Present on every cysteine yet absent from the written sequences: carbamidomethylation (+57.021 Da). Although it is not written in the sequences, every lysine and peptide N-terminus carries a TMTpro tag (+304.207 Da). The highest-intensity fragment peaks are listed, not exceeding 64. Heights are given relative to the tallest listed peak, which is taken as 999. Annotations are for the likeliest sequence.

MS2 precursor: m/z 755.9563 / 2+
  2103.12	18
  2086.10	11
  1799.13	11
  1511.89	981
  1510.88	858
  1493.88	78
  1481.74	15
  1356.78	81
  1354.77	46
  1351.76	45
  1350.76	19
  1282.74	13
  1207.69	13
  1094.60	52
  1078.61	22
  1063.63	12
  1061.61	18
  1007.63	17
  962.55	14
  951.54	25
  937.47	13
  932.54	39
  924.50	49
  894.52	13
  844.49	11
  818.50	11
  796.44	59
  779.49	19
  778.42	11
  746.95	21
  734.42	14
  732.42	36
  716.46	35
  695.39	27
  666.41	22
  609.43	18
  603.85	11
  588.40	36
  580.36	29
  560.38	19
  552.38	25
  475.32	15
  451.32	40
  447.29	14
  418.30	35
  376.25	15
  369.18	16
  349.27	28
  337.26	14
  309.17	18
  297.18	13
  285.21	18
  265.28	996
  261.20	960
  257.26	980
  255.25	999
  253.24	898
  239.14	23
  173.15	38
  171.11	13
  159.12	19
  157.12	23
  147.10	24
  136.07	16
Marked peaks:
mz,ion
376.25,b1
447.29,b2
451.32,y1
560.38,b3
666.41,y3
732.42,b5
746.95,p-H2O 2+
779.49,y4
894.52,y5
951.54,y6
Shortlist:
1) AAIGDINTK (confidence 90%)
PTMs: only the fixed ones
Molecular formula: C54[13C]14H117N13[15N]4O20
Theoretical neutral mass: 1509.9012 Da
Matched intensity: 3%
Backbone bonds with an ion: 7 of 8
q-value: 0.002
Protein match: Structural maintenance of chromosomes protein (Smc4, A0A8C2MZE3)
Location: 537-545
Taxon: Cricetulus griseus
Observed mass: 1509.898 Da
Residues whose order the peaks leave open: N7-T8
Likely interfering peptide: LGIQTDEK/2 at m/z 756.45, with b2 475.32, y2 580.36, b3 588.40, y3 695.39, b4 716.46, y4 796.44, y5 924.50, b6 932.54, y7 1094.60

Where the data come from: The sample material stems from Cricetulus griseus. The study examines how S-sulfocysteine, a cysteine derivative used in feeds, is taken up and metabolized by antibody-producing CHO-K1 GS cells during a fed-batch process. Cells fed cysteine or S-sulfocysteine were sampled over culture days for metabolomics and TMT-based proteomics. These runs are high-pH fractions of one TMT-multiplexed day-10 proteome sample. Sample details: run type: fraction series; strain: CHO-K1 GS; material: cells; extract: tryptic peptides, high pH reversed-phase fraction; fraction: fraction 3. The enzyme used for digestion was trypsin. The data come from timsTOF Pro.